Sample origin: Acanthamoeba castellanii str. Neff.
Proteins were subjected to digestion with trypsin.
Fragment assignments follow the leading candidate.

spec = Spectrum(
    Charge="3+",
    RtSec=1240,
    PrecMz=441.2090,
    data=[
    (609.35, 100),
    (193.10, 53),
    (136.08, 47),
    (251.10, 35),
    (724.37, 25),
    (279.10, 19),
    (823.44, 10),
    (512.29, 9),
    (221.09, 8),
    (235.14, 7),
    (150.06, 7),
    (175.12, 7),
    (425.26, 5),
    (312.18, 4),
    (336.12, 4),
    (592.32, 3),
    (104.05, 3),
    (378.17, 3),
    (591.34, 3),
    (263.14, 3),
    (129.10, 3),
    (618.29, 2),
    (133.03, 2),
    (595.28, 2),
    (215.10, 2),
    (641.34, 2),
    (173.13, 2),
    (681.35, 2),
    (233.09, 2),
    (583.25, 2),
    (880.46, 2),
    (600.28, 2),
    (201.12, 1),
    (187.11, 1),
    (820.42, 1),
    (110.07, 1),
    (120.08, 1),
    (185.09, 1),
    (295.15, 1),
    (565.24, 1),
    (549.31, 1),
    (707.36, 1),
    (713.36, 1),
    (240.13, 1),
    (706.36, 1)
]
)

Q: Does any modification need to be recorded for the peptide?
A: The answer is no.

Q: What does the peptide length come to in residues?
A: Residue count: 11.

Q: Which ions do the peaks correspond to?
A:
110.07,imm(H)
136.08,imm(Y)
173.13,SL-CO internal
175.12,y1+
185.09,PS internal
187.11,VD-CO internal
193.10,a2+
201.12,SL internal
215.10,VD internal
221.09,b2+
235.14,YV-CO internal
251.10,YD-CO internal
263.14,YV internal
279.10,YD internal
295.15,y2-NH3+
312.18,y2+
336.12,b3+
378.17,DYV internal
425.26,y3+
512.29,y4+
591.34,y5-H2O+
592.32,y5-NH3+
609.35,y5+
706.36,y6-H2O+
724.37,y6+
823.44,y7+

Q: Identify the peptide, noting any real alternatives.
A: GYDYVDPSLHR (confident)

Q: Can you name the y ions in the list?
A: y1, y2, y3, y4, y5, y6 and y7.

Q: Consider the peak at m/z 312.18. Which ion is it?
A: The peak at m/z 312.18 comes from y2+, that is, the last 2 residues (HR), charge 1+.

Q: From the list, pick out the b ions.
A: b2 and b3.

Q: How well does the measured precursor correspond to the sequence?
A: m/z calculated: 441.2106. Resulting error: -3.5 ppm.